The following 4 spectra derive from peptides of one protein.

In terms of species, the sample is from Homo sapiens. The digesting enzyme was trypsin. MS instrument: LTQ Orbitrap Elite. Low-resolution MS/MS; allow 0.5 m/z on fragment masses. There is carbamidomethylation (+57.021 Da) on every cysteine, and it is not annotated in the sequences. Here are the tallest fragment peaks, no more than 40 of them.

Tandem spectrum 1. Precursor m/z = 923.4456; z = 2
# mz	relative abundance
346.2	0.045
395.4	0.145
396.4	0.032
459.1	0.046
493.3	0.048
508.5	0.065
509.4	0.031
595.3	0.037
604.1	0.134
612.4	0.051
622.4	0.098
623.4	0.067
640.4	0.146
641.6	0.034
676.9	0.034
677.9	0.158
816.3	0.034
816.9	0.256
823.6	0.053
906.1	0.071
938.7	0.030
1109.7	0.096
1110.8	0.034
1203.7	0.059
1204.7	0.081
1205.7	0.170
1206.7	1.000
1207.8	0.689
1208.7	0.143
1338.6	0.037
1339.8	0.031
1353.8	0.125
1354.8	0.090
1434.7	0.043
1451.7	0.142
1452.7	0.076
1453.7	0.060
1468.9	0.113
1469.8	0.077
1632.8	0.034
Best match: TLYDFPGNDAEDLPFK(+4.03)
Posterior probability: 99%
Assignments: 1206.7 y11, 1207.8 y11 13C, 1205.7 b11-H2O, 640.4 b5, 395.4 y3, 1451.7 b13, 604.1 y11^2, 1353.8 y12, 1468.9 y13, 622.4 b5-H2O, 1109.7 y10, 1354.8 y12 13C, 1469.8 y13 13C, 1452.7 b13 13C, 508.5 y4, 823.6 y7, 612.4 a5, 493.3 b4, 1434.7 b13-NH3, 1338.6 b12, 1110.8 y10 13C, 396.4 y3 13C, 938.7 y8

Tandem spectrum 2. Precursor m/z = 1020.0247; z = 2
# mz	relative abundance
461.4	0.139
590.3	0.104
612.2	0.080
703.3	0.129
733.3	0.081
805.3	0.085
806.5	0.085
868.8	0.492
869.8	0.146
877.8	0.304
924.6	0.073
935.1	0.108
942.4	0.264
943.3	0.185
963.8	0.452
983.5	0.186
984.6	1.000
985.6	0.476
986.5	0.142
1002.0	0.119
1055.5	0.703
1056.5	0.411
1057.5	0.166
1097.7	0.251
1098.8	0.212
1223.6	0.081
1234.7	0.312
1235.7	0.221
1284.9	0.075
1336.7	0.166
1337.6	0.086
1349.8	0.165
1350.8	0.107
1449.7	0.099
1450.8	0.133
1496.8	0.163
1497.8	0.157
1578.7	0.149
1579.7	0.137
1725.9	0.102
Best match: IGDQEFDHLPALLEFYK(+4.03)
Posterior probability: 99%
Assignments: 984.6 y8, 1055.5 b9, 868.8 y14-H2O^2, 985.6 y8 13C, 963.8 y16^2, 1056.5 b9 13C, 1234.7 y10, 877.8 y14^2, 942.4 b8, 1097.7 y9, 1235.7 y10 13C, 1098.8 y9 13C, 943.3 b8 13C, 1336.7 b12, 1349.8 y11, 1496.8 y12, 1497.8 y12 13C, 1578.7 b14, 461.4 y3, 1579.7 b14 13C, 703.3 y5, 935.1 y15^2, 1350.8 y11 13C, 590.3 y4, 1725.9 b15, 1449.7 b13, 1337.6 b12 13C, 805.3 b7, 1223.6 b11, 612.2 b11^2, 924.6 b8-H2O

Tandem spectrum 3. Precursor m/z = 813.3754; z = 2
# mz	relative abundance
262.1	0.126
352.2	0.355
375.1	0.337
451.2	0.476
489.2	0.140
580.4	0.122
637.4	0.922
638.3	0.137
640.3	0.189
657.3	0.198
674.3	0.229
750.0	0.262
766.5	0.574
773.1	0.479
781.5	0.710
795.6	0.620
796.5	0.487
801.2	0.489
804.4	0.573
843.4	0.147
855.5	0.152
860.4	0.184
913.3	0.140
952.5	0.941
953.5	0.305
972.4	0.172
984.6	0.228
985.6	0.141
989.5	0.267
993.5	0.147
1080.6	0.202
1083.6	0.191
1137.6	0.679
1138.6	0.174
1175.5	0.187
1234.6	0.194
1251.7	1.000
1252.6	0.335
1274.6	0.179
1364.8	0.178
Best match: M(+15.99)NINGQWEGEVNGR(+6.02)
Posterior probability: 99%
Assignments: 1251.7 y11, 952.5 y8, 637.4 y6, 1137.6 y10, 766.5 y7, 804.4 p-H2O^2, 451.2 y4, 352.2 y3, 375.1 b3, 1252.6 y11 13C, 953.5 y8 13C, 989.5 b8, 674.3 b6, 1080.6 y9, 657.3 b6-NH3, 1234.6 y11-NH3, 1175.5 b10, 860.4 b7, 1274.6 b11, 1364.8 y12, 1138.6 y10 13C, 972.4 b8-NH3, 843.4 b7-NH3, 489.2 b4, 638.3 y6 13C, 262.1 b2, 580.4 y5

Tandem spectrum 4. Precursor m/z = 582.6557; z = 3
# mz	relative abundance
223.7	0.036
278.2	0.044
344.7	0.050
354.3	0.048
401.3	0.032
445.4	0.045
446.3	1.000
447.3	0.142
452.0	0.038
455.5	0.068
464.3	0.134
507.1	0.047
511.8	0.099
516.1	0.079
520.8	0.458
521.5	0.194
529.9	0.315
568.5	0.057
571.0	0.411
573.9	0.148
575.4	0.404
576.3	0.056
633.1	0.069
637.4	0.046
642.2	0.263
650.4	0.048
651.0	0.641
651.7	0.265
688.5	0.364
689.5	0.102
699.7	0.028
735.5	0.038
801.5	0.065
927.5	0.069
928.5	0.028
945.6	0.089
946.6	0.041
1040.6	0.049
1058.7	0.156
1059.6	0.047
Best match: IHYLDTTTLIEPAPR(+6.02)
Posterior probability: 99%
Assignments: 446.3 y4, 651.0 b11^2, 520.8 b9-H2O^2, 575.4 y5, 688.5 y6, 529.9 b9^2, 642.2 b11-H2O^2 or b5, 1058.7 b9, 447.3 y4 13C, 464.3 b8-H2O^2, 689.5 y6 13C, 945.6 b8, 927.5 b8-H2O, 801.5 y7, 576.3 y5 13C, 344.7 y6^2, 1040.6 b9-H2O, 1059.6 b9 13C, 278.2 y2, 946.6 b8 13C, 452.0 y8^2, 223.7 y4^2, 401.3 y7^2, 928.5 b8-H2O 13C

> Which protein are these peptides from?
Crk-like protein (CRKL, P46109).

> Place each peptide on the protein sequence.
IGDQEFDHLPALLEFYK (73-89), IHYLDTTTLIEPAPR (90-104), TLYDFPGNDAEDLPFK (130-145), MNINGQWEGEVNGR (269-282).

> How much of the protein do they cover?
Coverage = 62/303 residues = 20%.